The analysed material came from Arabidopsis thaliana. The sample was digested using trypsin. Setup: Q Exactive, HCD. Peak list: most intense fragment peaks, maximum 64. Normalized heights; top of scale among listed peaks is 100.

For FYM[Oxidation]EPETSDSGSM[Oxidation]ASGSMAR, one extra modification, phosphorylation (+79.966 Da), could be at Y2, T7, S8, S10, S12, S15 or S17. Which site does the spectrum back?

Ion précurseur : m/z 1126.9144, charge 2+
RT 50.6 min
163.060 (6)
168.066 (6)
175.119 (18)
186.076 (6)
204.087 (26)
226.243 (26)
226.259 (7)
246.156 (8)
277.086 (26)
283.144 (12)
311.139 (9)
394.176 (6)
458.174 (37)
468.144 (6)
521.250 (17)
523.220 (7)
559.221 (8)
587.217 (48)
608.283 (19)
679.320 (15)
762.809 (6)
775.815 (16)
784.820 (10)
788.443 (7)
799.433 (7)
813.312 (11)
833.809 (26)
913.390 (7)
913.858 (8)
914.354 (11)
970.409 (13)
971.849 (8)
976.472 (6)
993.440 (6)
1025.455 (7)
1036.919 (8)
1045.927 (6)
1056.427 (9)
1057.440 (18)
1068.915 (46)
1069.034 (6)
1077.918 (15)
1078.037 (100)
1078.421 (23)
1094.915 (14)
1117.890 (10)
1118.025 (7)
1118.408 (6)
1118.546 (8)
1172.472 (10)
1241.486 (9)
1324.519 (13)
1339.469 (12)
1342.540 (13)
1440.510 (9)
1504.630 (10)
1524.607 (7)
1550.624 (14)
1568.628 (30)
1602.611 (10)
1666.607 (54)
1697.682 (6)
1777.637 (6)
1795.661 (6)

The modification must be on S8, not on T7, to fit b7 at 914.354 and y13 at 1339.469. Placement on S8 fits y11 at 1057.440 and y12 at 1172.472; placement on S10 does not. y10 at 970.409, y11 at 1057.440 and y12 at 1172.472: consistent with S8, not with S12. Site = S8; peptide = FYM[Oxidation]EPETS[Phospho]DSGSM[Oxidation]ASGSMAR.

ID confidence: 99%
Peak identities: 175.12 (y1 +R), 246.16 (y2 +A), 521.25 (y5 +GSM), 608.28 (y6 +S), 679.32 (y7 +A), 913.39 (y9 +SM[Oxidation]), 970.41 (y10 +G), 1057.44 (y11 +S), 1172.47 (y12 +D), 1339.47 (y13 +S[Phospho]), 1440.51 (y14 +T), 1666.61 (y16 +PE), 833.81 (y16++), 1795.66 (y17 +E), 971.85 (y18++ +M[Oxidation]), 311.14 (b2 +FY), 458.17 (b3 +M[Oxidation]), 587.22 (b4 +E), 813.31 (b6 +PE), 914.35 (b7 +T), 993.44 (y11-CH4SO), 1241.49 (y13-H3PO4), 1342.54 (y14-H3PO4), 1568.63 (y16-H3PO4), 1602.61 (y16-CH4SO), 784.82 (y16-H3PO4++), 1697.68 (y17-H3PO4), 1777.64 (y17-H2O), 394.18 (b3-CH4SO), 523.22 (b4-CH4SO), 283.14 (a2), 559.22 (a4), 1077.92 (parent-H3PO4++), 1094.92 (parent-CH4SO++), 1118.41 (parent-NH3++), 277.09 (M[Oxidation]E internal), 1078.42 (parent-H3PO4++ M+1)